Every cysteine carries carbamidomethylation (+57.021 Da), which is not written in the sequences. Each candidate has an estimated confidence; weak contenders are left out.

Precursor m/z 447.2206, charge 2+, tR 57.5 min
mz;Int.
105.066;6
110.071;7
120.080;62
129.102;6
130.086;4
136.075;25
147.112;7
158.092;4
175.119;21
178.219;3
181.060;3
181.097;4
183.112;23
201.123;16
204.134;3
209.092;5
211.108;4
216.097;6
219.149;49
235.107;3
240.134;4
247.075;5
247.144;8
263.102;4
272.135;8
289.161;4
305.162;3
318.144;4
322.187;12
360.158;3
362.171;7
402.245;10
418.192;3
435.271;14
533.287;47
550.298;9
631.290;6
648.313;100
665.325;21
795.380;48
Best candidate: EVDDLFR
ID confidence: 0.99
Other contenders: -
Modifications: none; Calculated mass: 892.4290 Da; Mass error: -2.7 ppm; Cleavages seen: 5 of 6; Protein: Calmodulin-like protein 4 (CALML4, Q96GE6); Species: Homo sapiens
Explained peaks: 120.080 imm F | 158.092 y1-NH3 | 175.119 y1 | 201.123 a2 | 211.108 b2-H2O | 305.162 y2-NH3 | 322.187 y2 | 435.271 y3 | 550.298 y4 | 665.325 y5
Probably co-isolated: VFDMLNR, charge 2, m/z 447.73; its peaks: 247.144 b2 | 289.161 y2 | 362.171 b3 | 402.245 y3 | 533.287 y4 | 648.313 y5 | 795.380 y6

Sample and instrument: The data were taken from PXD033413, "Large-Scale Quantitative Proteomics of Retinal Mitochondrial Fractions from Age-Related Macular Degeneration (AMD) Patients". The biological source of the sample is Homo sapiens. The sample: material: retinal pigment epithelium, organelle-enriched fraction; clinical group: early AMD (Minnesota Grading System stage 2). Digestion: trypsin. Instrument used: Orbitrap Fusion Lumos.